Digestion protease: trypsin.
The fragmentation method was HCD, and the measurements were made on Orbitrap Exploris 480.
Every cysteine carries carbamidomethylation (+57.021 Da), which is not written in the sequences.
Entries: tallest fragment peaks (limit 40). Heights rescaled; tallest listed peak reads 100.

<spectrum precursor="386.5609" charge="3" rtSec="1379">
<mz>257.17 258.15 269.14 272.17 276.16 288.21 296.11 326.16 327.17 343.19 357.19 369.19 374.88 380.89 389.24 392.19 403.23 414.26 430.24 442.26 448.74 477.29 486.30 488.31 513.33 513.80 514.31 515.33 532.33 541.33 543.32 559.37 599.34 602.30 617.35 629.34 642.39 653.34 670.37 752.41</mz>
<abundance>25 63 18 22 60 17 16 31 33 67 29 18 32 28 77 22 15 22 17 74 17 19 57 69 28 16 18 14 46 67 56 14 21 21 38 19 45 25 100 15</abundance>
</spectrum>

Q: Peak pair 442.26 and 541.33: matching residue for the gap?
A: Gap: 99.07 | Match: valine (V) | Residue mass: 99.07

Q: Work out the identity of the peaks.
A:
| m/z | ion |
|---|---|
| 276.16 | y2+ +EK |
| 389.24 | y3+ +L |
| 488.31 | y4+ +V |
| 617.35 | y5+ +E |
| 486.30 | y8++ +RVV |
| 343.19 | b2+ +WR |
| 442.26 | b3+ +V |
| 541.33 | b4+ +V |
| 670.37 | b5+ +E |
| 258.15 | y2-H2O+ |
| 599.34 | y5-H2O+ |
| 477.29 | y8-H2O++ |
| 326.16 | b2-NH3+ |
| 653.34 | b5-NH3+ |
| 327.17 | b5-NH3++ |
| 752.41 | b6-NH3+ |
| 414.26 | a3+ |
| 513.33 | a4+ |
| 380.89 | precursor-NH3+++ |

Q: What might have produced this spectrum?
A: WRVVEVLEK, confident, 99%

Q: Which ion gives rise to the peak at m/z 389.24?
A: m/z 389.24 represents y3+, namely the last 3 residues (LEK), charge 1+.

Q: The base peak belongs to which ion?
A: m/z 670.37 is due to b5+, that is, the first 5 residues (WRVVE), charge 1+.

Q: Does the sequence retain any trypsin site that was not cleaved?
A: 1, C-terminal to R2.